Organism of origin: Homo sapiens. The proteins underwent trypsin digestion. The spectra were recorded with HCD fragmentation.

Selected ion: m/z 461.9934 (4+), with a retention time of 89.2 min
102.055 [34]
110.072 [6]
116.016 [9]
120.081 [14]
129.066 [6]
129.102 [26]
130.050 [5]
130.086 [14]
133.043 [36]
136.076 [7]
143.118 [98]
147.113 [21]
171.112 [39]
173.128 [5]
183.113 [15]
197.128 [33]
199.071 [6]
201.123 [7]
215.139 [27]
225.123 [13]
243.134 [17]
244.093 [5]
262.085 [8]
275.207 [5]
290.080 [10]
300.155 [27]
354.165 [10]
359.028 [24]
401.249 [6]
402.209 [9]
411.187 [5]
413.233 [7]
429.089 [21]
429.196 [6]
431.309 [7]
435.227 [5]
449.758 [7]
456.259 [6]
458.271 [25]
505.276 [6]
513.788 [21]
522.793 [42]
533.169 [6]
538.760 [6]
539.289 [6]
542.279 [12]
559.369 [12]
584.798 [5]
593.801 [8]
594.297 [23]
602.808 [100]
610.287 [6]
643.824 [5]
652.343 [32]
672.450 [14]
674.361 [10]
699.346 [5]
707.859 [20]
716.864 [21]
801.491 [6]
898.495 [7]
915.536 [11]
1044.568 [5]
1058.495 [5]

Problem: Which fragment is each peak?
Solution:
  147.113 y1 +K
  275.207 y2 +K
  431.309 y3 +R
  559.369 y4 +Q
  672.450 y5 +L
  801.491 y6 +E
  401.249 y6 2+
  915.536 y7 +N
  458.271 y7 2+
  1044.568 y8 +E
  522.793 y8 2+
  602.808 y9 2+ +C[Carbamidomethyl]
  402.209 y9 3+
  652.343 y10 2+ +V
  435.227 y10 3+
  716.864 y11 2+ +E
  171.112 b2 +GL
  300.155 b3 +E
  542.279 b5 +LE
  129.102 y1-H2O
  130.086 y1-NH3
  449.758 y7-NH3 2+
  513.788 y8-H2O 2+
  593.801 y9-H2O 2+
  594.297 y9-NH3 2+
  643.824 y10-NH3 2+
  707.859 y11-H2O 2+
  143.118 a2
  215.139 internal-LE-CO
  225.123 internal-LE-H2O
  243.134 internal-LE
  244.093 internal-EN
  262.085 internal-C[Carbamidomethyl]E-CO
  290.080 internal-C[Carbamidomethyl]E
  533.169 internal-C[Carbamidomethyl]ENE
  102.055 imm. E
  133.043 imm. C(cam)

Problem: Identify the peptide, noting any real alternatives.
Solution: GLELEVC[Carbamidomethyl]ENELQRKK
Probability correct: 0.99